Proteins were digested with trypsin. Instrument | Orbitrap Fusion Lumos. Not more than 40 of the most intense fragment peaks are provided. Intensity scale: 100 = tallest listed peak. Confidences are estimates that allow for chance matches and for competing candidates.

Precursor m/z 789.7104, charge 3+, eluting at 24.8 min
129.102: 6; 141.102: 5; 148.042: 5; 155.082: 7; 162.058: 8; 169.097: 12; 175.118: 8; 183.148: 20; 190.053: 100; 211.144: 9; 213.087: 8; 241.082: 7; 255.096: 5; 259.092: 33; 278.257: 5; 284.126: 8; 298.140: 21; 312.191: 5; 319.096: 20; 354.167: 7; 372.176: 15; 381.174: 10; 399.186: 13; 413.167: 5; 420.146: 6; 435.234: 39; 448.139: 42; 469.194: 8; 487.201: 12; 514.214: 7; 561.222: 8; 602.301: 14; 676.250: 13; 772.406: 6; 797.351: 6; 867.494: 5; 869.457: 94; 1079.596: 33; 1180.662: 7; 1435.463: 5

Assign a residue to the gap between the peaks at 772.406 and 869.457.
Difference 97.051, in line with proline (P) (residue mass 97.053).

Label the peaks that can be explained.
y1 +R: 175.118
y5: 602.301
y7 +GL: 772.406
y8 +P: 869.457
y8^2+: 435.234
y10 +PI: 1079.596
b1 +(ac)-M(ox): 190.053
b2 +E: 319.096
b3 +E: 448.139
b4 +L: 561.222
b5 +D: 676.250
b2-CH4SO: 255.096
a1: 162.058
a3: 420.146
PA-CO internal: 141.102
PG internal: 155.082
PA internal: 169.097
PI-CO internal: 183.148
PI internal: 211.144
DP internal: 213.087
EE-H2O internal: 241.082
EE internal: 259.092
DPA internal: 284.126
PAE internal: 298.140
TPI internal: 312.191
EEL-H2O internal: 354.167
EEL internal: 372.176
PAET internal: 399.186
DPAE internal: 413.167
EELD internal: 487.201

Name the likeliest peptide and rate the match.
(ac)-M(ox)EELDVDPAETPIPGLGQQNR (prob. 99%)